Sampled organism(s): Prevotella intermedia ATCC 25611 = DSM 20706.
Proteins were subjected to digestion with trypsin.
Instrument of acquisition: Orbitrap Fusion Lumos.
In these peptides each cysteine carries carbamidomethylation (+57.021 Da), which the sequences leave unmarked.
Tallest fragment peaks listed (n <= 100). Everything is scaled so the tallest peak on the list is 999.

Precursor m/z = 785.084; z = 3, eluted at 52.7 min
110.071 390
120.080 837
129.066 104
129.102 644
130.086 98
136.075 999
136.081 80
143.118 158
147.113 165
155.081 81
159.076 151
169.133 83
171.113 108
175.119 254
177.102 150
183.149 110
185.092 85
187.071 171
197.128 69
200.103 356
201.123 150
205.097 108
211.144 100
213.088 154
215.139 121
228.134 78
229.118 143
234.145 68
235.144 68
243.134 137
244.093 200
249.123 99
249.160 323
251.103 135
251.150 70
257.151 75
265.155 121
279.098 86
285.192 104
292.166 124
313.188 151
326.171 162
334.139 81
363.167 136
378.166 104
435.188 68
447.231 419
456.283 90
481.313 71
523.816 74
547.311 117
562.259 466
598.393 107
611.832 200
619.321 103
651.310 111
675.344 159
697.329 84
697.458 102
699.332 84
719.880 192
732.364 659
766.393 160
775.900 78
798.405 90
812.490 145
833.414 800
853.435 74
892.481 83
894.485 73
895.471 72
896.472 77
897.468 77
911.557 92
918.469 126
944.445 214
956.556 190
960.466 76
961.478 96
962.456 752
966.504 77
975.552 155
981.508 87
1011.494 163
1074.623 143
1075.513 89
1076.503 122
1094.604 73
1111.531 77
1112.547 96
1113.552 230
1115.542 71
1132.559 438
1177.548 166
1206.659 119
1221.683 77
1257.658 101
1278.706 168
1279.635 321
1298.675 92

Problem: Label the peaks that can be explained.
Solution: 175.119: y_1 +R | 447.231: y_4 +SNA | 562.259: y_5 +D | 675.344: y_6 +L | 732.364: y_7 +G | 833.414: y_8 +T | 962.456: y_9 +E | 1132.559: y_11 +GI | 1279.635: y_12 +F | 598.393: b_5 | 697.458: b_6 +V | 812.490: b_7 +D | 975.552: b_8 +Y | 1074.623: b_9 +V | 1221.683: b_10 +F | 1278.706: b_11 +G | 944.445: y_9-H2O | 1115.542: y_11-NH3 | 143.118: internal-GI-CO | 159.076: internal-TG | 171.113: internal-GI | 177.102: internal-FG-CO | 201.123: internal-DL-CO | 205.097: internal-FG | 215.139: internal-IE-CO | 229.118: internal-DL | 243.134: internal-IE | 251.103: internal-DY-CO | 279.098: internal-DY | 378.166: internal-VDY | 456.283: internal-KDLV | 120.080: immonium F | 136.075: immonium Y

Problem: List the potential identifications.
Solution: KIKDLVDYVFGIETGLDSNAR (near certain)